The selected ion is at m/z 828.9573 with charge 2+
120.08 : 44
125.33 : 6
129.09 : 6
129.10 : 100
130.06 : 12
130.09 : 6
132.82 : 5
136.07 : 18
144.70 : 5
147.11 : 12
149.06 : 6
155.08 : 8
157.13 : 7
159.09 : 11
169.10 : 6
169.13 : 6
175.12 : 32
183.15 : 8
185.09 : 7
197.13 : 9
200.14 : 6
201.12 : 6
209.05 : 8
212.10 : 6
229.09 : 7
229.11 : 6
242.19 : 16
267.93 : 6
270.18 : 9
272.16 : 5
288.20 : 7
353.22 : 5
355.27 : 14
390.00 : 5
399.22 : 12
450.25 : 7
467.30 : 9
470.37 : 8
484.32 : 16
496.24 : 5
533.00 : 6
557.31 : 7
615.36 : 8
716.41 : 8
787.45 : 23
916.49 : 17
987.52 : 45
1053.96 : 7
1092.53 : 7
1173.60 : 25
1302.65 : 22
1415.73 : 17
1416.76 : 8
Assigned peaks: imm. W (159.09) | y1 (175.12) | b2 (242.19) | y2 (288.20) | b3 (355.27) | y4-NH3 (467.30) | b4 (484.32) | KIEW internal (557.31) | y5 (615.36) | y6 (716.41) | y7 (787.45) | y8 (916.49) | y9 (987.52) | b10 (1173.60) | y11 (1302.65) | y12 (1415.73)
Sequence: LKIEWAEATMPVLR
Match confidence: very strong
Runners-up: nothing close
Calculated monoisotopic mass: 1655.9069 Da
Matched intensity: 41%
Bonds covered: 11 of 13
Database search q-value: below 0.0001
Measured neutral mass: 1655.900 Da

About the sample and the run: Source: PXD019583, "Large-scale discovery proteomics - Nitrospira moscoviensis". The sample material stems from Nitrospira moscoviensis. Sample details: run type: fraction series; strain: M-1; genome: NZ_CP011801.1; material: cells; medium: NOB mineral salts medium with nitrite; setting: membrane bioreactor, steady state; extract: soluble protein fraction, high pH reversed-phase fractionated; fraction: high pH fraction 6. The peptides come from proteins digested with trypsin. The instrument in this experiment was Q Exactive.